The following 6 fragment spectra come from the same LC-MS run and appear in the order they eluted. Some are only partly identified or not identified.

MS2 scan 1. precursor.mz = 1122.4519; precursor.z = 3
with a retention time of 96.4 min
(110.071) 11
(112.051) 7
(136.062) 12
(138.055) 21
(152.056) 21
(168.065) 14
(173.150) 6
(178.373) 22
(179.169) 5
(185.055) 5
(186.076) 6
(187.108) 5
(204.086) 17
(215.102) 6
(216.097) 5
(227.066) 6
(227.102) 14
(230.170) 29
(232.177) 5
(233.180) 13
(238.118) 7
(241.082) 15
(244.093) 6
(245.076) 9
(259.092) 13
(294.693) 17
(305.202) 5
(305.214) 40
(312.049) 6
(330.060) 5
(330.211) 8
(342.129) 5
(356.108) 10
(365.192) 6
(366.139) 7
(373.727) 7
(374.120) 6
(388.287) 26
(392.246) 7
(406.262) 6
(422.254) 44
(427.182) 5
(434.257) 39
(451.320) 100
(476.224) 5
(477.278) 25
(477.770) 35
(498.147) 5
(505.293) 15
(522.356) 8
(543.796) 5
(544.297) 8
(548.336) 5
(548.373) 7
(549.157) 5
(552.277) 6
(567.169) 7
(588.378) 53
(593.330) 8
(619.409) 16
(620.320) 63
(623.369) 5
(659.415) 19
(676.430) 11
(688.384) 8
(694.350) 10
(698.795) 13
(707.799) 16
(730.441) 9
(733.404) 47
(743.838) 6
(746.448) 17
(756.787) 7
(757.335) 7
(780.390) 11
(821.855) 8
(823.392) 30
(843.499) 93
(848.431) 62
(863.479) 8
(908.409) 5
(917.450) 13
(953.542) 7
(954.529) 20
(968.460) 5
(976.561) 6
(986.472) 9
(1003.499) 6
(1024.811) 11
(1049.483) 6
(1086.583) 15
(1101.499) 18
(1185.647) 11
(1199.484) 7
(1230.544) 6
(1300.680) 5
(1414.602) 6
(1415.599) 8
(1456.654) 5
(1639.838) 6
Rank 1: (+304.21)-EADIDS(+79.97)S(+79.97)DES(+79.97)DVEEDVDQPSAHK(+304.21)
Estimated probability: 90%
Ion assignments: y1 = 451.320; y2 = 588.378; y2++ = 294.693; y3 = 659.415; y3++ = 330.211; y4 = 746.448; y4++ = 373.727; y5 = 843.499; y5++ = 422.254; y7 = 1086.583; y7++ = 543.796; y8 = 1185.647; y8++ = 593.330; y9 = 1300.680; b1 = 434.257; b2 = 505.293; b3 = 620.320; b4 = 733.404; b5 = 848.431; y6-H2O = 953.542; y6-NH3 = 954.529; y6-H2O++ = 477.278; y6-NH3++ = 477.770; b6-H3PO4 = 917.450; b8-H3PO4 = 1199.484; a1 = 406.262; internal-DV-CO = 187.108; internal-DV = 215.102; internal-DQ-CO = 216.097; internal-DE-H2O = 227.066; internal-EE-H2O = 241.082; internal-DQ = 244.093; internal-DE = 245.076; internal-EE = 259.092; internal-EED-H2O = 356.108; internal-EED = 374.120; immonium H = 110.071; cleaved tag = 305.214

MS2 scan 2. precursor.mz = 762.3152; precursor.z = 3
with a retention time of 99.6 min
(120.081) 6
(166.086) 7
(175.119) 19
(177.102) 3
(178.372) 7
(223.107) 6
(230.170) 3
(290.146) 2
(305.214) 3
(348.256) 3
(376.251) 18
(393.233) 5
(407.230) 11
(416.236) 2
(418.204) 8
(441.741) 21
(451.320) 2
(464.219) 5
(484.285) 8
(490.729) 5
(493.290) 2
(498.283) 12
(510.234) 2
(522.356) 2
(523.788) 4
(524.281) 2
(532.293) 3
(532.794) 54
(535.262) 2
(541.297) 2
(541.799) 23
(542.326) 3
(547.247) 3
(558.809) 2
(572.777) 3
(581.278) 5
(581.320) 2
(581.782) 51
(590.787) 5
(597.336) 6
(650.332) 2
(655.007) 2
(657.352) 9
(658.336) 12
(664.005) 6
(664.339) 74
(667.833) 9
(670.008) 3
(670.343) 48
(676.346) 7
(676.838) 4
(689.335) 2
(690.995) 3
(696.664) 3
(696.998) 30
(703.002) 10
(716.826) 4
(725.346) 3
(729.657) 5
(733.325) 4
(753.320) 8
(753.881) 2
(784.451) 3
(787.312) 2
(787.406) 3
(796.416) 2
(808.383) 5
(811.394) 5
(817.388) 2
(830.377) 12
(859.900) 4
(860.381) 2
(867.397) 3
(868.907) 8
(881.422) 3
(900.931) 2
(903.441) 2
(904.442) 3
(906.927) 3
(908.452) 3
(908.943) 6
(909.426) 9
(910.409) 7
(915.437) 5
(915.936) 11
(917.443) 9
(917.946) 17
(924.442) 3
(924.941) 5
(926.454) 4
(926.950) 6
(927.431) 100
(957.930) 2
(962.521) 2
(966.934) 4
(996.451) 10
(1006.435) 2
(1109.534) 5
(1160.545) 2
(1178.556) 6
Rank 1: (+304.21)-APS(+79.97)DRS(+79.97)LS(+79.97)PPWEQDR
Estimated probability: 98%
Ion assignments: y1 = 175.119; y2 = 290.146; y3 = 418.204; y4 = 547.247; y5 = 733.325; y6 = 830.377; y7 = 927.431; y7++ = 464.219; b1 = 376.251; y7-H2O = 909.426; y7-NH3 = 910.409; y8-H3PO4 = 996.451; y9-H3PO4 = 1109.534; y11-H3PO4++ = 716.826; b3-H3PO4 = 542.326; b4-H3PO4 = 657.352; b5-H3PO4++ = 407.230; b6-H3PO4++ = 490.729; a1 = 348.256; prec-H3PO4+++ = 729.657; internal-PPWE = 510.234; internal-PPWEQD = 753.320; cleaved tag = 305.214

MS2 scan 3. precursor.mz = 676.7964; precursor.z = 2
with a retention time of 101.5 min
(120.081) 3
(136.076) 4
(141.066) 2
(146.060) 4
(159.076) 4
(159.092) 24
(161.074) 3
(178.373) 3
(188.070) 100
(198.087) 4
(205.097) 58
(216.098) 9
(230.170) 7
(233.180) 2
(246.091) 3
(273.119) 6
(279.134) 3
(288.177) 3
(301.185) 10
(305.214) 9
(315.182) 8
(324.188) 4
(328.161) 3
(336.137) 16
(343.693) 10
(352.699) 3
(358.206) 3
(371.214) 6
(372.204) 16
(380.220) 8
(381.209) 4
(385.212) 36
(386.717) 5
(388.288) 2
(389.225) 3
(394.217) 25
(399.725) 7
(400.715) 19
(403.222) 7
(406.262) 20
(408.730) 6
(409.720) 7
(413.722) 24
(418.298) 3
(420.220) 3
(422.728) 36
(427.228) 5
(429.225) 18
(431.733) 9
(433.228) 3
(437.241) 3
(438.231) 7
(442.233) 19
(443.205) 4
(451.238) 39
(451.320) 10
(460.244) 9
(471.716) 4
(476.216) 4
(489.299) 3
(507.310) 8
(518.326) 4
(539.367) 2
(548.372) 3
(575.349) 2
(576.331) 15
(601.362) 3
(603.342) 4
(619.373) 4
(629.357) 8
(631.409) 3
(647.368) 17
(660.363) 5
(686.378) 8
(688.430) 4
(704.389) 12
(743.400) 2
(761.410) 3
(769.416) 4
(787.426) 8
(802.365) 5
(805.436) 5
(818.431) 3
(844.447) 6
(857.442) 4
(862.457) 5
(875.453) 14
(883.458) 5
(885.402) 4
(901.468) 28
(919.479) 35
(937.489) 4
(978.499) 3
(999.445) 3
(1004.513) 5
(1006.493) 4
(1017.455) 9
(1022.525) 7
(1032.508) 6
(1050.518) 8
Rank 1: (+304.21)-TTS(+79.97)AGTGGMW
Estimated probability: 98%
Ion assignments: y1 = 205.097; y2 = 336.137; b1 = 406.262; b2 = 507.310; b5 = 802.365; b8 = 1017.455; b2-H2O = 489.299; b3-H3PO4 = 576.331; b4-H3PO4 = 647.368; b5-H3PO4 = 704.389; b6-H3PO4 = 805.436; b6-H2O = 885.402; b7-H3PO4 = 862.457; b8-H3PO4 = 919.479; b8-H2O = 999.445; b9-H3PO4 = 1050.518; internal-GTG-H2O = 198.087; internal-GTG = 216.098; internal-GGM = 246.091; internal-GTGG = 273.119; immonium W = 159.092; cleaved tag = 305.214

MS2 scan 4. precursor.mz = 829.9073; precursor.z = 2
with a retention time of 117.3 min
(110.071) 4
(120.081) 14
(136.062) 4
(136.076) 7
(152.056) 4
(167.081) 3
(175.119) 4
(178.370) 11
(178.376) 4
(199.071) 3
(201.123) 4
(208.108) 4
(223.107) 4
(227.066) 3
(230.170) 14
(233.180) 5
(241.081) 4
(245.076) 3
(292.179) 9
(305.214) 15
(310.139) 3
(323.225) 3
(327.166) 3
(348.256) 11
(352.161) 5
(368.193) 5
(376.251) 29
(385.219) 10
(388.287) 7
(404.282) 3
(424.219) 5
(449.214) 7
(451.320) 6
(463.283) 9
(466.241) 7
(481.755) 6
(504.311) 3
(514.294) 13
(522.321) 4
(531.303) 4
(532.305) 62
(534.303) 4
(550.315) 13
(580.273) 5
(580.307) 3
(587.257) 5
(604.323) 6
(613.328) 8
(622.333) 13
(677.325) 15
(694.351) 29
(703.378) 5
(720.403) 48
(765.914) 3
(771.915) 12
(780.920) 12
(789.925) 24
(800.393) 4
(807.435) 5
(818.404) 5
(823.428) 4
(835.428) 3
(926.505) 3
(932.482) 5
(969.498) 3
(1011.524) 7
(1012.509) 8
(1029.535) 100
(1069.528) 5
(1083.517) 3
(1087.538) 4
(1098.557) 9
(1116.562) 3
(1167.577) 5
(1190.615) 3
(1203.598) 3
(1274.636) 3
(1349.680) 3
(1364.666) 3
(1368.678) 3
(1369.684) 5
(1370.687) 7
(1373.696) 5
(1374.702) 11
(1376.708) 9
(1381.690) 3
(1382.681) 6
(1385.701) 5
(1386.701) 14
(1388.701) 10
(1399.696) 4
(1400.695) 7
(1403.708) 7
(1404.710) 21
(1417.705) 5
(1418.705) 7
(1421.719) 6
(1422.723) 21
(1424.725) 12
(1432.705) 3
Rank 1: (+304.21)-ASS(+79.97)PPDRIDIFG
Estimated probability: 99%
Ion assignments: y2 = 223.107; y6 = 720.403; y7 = 835.428; y8 = 932.482; y9 = 1029.535; b1 = 376.251; b2 = 463.283; y6-NH3 = 703.378; y7-NH3 = 818.404; y9-H2O = 1011.524; y9-NH3 = 1012.509; y10-H3PO4 = 1098.557; b3-H3PO4 = 532.305; b9-H3PO4++ = 613.328; b10-H2O = 1418.705; a1 = 348.256; prec-H3PO4++ = 780.920; internal-PPD = 310.139; internal-DRI = 385.219; internal-PPDR = 466.241; internal-PPDRID = 694.351; immonium F = 120.081; cleaved tag = 305.214

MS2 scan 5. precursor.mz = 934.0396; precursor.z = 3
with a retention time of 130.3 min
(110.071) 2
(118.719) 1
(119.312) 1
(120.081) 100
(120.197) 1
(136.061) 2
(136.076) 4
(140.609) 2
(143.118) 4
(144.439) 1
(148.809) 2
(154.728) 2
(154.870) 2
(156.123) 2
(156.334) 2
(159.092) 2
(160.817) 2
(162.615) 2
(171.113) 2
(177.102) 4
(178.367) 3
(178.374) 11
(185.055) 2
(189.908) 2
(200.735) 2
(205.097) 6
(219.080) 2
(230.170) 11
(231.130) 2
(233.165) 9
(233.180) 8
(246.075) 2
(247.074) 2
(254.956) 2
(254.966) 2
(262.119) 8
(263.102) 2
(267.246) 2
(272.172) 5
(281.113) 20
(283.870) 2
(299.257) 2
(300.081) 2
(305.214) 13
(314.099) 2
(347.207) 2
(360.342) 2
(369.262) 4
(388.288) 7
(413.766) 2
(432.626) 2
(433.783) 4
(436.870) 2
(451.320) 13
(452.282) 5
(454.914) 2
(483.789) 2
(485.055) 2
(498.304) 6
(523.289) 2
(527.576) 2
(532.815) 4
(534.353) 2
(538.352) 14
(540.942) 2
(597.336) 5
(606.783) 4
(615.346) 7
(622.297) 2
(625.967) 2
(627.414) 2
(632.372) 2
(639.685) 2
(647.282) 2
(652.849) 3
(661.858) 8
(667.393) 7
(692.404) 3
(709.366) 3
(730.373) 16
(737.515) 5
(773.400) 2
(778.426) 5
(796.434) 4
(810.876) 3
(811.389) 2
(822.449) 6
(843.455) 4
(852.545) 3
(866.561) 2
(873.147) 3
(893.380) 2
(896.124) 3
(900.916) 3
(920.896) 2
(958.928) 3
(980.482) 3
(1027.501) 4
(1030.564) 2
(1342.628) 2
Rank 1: (+304.21)-FYDLS(+79.97)DSDS(+79.97)DLS(+79.97)DEESK(+304.21)
Estimated probability: 35%
Lower-ranked matches: (+304.21)-FYDLS(+79.97)DS(+79.97)DSDLS(+79.97)DEESK(+304.21) (30%); (+304.21)-FYDLS(+79.97)DS(+79.97)DS(+79.97)DLSDEESK(+304.21) (20%); (+304.21)-FYDLSDS(+79.97)DS(+79.97)DLS(+79.97)DEESK(+304.21) (10%)
Ion assignments, assuming the first: y1 = 451.320; y2 = 538.352; y3 = 667.393; y4 = 796.434; b1 = 452.282; b2 = 615.346; b3 = 730.373; b4 = 843.455; y4-H2O = 778.426; y6-H3PO4 = 980.482; b2-H2O = 597.336; b6-H3PO4 = 1027.501; immonium F = 120.081; immonium Y = 136.076; cleaved tag = 305.214

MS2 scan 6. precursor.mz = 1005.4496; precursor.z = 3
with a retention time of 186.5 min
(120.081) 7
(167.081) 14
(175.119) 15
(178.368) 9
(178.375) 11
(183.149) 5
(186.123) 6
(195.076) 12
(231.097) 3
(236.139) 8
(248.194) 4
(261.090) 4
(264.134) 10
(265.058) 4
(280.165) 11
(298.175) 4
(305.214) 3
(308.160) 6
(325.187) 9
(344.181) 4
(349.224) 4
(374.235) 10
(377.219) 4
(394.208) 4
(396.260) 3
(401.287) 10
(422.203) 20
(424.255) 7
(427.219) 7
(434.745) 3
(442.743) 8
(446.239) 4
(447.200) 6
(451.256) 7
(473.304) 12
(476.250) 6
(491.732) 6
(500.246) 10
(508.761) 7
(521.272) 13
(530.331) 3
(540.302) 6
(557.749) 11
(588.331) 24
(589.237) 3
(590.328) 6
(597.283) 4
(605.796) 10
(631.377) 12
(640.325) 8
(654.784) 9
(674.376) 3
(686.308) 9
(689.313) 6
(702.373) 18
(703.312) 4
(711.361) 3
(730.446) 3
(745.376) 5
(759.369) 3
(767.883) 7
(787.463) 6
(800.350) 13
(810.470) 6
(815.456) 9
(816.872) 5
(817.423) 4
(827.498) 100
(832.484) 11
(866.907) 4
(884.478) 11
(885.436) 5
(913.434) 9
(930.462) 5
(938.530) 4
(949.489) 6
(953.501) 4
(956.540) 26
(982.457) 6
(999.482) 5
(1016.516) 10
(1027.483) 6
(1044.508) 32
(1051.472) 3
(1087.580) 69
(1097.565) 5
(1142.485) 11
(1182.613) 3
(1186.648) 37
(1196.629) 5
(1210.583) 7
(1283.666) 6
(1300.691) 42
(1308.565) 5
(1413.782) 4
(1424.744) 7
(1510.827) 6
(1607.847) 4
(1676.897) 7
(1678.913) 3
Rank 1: (+304.21)-S(+79.97)VDNLS(+79.97)C(+57.02)PS(+79.97)PLNVMEPVTELIR
Estimated probability: 98%
Ion assignments: y1 = 175.119; y3 = 401.287; y4 = 530.331; y5 = 631.377; y6 = 730.446; y7 = 827.498; y8 = 956.540; y9 = 1087.580; y10 = 1186.648; y11 = 1300.691; y12 = 1413.782; y13 = 1510.827; b3 = 686.308; b4 = 800.350; b5 = 913.434; y7-NH3 = 810.470; y8-H2O = 938.530; y11-NH3 = 1283.666; y15-H3PO4 = 1676.897; b2-H3PO4 = 473.304; b3-H3PO4 = 588.331; b4-H3PO4 = 702.373; b5-H3PO4 = 815.456; b6-H3PO4 = 982.457; b7-H3PO4 = 1142.485; a5 = 885.436; internal-TE = 231.097; internal-ME = 261.090; internal-PS(+79.97) = 265.058; internal-PVT-H2O = 280.165; internal-PVT = 298.175; internal-PLN = 325.187; internal-TEL = 344.181; internal-PLNV = 424.255; internal-EPVT = 427.219; internal-PVTEL = 540.302; internal-PS(+79.97)PLN = 589.237; cleaved tag = 305.214

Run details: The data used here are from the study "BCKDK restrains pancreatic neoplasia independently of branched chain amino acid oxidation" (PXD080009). Sample species: Mus musculus. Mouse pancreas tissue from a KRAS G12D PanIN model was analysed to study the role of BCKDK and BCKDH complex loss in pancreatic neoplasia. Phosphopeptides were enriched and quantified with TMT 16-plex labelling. Sample conditions: material: pancreas tissue; extract: phosphopeptide enrichment (Fe-NTA). Protease for the digest: trypsin. Instrument used: Orbitrap Fusion Lumos. Fragmentation used: HCD.